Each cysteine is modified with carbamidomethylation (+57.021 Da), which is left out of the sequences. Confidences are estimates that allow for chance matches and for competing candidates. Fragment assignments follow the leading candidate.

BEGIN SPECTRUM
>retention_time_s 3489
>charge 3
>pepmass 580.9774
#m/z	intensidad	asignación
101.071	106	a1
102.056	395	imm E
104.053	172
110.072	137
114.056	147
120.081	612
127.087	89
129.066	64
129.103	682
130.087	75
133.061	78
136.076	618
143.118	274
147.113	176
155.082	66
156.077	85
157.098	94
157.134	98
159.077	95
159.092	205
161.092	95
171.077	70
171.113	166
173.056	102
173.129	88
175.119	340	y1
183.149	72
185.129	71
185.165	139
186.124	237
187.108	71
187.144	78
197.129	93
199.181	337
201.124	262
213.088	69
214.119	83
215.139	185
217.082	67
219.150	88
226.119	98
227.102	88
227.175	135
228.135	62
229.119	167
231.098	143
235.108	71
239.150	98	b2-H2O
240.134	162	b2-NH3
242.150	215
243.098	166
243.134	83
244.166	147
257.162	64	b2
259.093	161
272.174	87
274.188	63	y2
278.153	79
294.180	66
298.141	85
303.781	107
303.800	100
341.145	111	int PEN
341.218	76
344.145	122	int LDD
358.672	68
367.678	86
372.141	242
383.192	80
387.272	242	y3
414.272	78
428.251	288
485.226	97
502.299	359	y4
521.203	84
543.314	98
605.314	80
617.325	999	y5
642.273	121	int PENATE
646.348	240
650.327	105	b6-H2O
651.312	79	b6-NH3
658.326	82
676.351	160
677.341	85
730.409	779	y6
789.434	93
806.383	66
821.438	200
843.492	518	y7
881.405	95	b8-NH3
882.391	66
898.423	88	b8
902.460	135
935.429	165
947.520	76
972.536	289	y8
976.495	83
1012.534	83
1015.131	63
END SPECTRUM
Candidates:
1) QKPENATELLDDLVR (prob. 99%)
Elemental formula: C74H125N21O27
Precursor mass error: +2.9 ppm
Intensity explained: 32%
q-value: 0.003
Protein: Radial spoke head protein 4 homolog A-like (LOC116302714, A0A6P8IN16)
Residues: 49-63
Measured neutral mass: 1739.910 Da

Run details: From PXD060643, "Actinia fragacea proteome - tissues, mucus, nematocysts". organism=Actinia fragacea. Sample details: extract: SDT buffer protein extract, trypsin digest. Digestion protease: trypsin. Instrument and fragmentation method: Q Exactive HF, HCD.